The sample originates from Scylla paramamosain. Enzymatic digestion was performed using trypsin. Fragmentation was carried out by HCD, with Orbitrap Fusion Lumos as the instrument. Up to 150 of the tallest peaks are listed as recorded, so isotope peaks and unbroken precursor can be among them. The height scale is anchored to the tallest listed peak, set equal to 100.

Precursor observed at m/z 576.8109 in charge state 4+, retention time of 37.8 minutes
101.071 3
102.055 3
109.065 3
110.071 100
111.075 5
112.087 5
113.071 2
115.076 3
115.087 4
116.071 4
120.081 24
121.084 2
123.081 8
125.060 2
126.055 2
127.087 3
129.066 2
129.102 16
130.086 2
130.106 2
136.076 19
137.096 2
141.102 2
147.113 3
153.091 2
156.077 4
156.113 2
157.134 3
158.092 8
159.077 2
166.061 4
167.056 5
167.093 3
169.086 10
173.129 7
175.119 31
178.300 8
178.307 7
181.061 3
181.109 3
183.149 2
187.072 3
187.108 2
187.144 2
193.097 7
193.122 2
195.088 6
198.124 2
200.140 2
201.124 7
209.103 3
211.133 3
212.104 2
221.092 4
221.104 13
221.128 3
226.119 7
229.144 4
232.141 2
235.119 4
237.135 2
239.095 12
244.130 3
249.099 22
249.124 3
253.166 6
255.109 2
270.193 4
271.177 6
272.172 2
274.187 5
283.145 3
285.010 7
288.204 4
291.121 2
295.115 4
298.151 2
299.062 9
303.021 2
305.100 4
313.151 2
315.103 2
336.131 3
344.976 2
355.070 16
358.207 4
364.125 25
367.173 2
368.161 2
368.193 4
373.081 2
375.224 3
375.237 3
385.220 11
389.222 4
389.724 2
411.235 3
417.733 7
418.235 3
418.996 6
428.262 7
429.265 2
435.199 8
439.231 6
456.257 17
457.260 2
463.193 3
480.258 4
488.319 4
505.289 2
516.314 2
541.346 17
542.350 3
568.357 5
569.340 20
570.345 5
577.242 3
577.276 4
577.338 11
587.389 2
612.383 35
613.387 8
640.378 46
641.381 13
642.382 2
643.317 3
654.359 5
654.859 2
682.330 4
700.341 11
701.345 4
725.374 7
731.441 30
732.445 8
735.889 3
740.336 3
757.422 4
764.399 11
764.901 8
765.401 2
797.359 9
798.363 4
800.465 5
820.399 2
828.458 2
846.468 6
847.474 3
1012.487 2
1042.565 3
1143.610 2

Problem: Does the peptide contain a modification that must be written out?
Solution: None to report.

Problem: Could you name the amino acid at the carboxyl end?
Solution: R, that is, arginine.

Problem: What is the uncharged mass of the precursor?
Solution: 2303.214 Da, obtained as 4 × (m/z − 1.00728).

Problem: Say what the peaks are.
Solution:
175.119 → y1 +R
288.204 → y2 +I
375.237 → y3 +S
488.319 → y4 +I
587.389 → y5 +V
731.441 → y7 +GS
846.468 → y8 +D
654.359 → y12++
735.889 → y13++ +Y
764.399 → y14++ +G
270.193 → b2 +IR
385.220 → b3 +D
456.257 → b4 +A
569.340 → b5 +I
640.378 → b6 +A
389.222 → b7++ +H
417.733 → b8++ +G
158.092 → y1-NH3
271.177 → y2-NH3
358.207 → y3-NH3
828.458 → y8-H2O
1042.565 → y10-NH3
1143.610 → y11-NH3
253.166 → b2-NH3
127.087 → b2-NH3++
368.193 → b3-NH3
439.231 → b4-NH3
643.317 → b12-NH3++
428.262 → a4
541.346 → a5
612.383 → a6
159.077 → int(TG)
167.093 → int(HG-CO)
173.129 → int(IS-CO)
181.109 → int(AH-CO)
187.072 → int(DA)
187.108 → int(SV)
193.097 → int(GY-CO)
195.088 → int(HG)
201.124 → int(IS)
209.103 → int(AH)
221.092 → int(GY)
221.128 → int(FT-CO)
226.119 → int(GSV-H2O)
244.130 → int(GSV)
249.124 → int(FT)
368.161 → int(GYF)
110.071 → immonium H
112.087 → immonium R-NH3
120.081 → immonium F
136.076 → immonium Y
111.075 → immonium H iso1
121.084 → immonium F iso1
389.724 → b7++ iso1
418.235 → b8++ iso1
429.265 → a4 iso1
457.260 → b4 iso1
542.350 → a5 iso1
570.345 → b5 iso1
613.387 → a6 iso1
641.381 → b6 iso1
642.382 → b6 iso2
654.859 → y12++ iso1
732.445 → y7 iso1
764.901 → y14++ iso1
765.401 → y14++ iso2
847.474 → y8 iso1

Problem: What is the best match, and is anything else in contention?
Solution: IRDAIAHGYFTGRDGSVISIR, 99%

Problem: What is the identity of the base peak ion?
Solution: The ion at m/z 110.071 is immonium H, corresponding to the immonium ion of histidine.